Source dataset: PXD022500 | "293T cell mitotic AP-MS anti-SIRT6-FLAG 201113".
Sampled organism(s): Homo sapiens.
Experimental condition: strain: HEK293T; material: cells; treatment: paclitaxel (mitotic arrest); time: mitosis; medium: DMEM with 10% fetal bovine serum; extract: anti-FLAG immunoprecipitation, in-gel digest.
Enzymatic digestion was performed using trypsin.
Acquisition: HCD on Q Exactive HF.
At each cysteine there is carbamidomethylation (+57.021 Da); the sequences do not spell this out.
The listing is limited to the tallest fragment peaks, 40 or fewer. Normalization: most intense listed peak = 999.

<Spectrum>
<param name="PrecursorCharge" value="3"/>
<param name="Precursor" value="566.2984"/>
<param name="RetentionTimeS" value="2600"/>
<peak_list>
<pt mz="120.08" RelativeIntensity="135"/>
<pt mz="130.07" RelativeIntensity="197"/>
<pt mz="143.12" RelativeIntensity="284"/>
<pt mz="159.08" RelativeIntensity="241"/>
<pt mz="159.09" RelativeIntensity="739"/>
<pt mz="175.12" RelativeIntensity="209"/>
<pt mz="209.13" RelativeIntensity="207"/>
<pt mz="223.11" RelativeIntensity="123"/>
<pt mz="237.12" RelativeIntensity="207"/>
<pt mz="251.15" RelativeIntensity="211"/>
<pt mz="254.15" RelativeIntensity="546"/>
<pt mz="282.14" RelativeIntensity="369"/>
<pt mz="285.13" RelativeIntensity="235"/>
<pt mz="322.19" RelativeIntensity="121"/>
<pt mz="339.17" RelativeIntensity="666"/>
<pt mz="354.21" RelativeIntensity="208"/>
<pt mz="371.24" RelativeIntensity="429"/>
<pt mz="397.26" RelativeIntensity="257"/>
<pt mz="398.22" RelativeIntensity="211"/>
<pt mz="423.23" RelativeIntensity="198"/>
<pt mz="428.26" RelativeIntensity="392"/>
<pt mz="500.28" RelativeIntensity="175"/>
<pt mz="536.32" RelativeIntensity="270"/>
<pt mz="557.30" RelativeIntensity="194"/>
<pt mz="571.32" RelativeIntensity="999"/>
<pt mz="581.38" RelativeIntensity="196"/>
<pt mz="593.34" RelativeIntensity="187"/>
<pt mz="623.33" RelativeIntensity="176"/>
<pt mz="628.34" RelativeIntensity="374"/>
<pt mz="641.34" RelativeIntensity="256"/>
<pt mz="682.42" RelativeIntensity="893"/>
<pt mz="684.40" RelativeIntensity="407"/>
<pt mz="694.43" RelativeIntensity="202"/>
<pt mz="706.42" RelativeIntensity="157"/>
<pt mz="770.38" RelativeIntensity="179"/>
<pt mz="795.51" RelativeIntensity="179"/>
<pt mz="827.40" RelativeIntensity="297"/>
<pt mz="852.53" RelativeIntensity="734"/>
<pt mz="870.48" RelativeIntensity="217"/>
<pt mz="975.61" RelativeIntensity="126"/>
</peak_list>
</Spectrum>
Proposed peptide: LSINLQGDDLGDALPR [very weak] / ITK[Glutaryl]NLGFGMGIEFR [very weak]
Another sequence also explains some of the peaks.
Observed mass: 1695.873 Da
Peak identities, assuming the first: 175.12 [y1] | 571.32 [y5] | 628.34 [y6]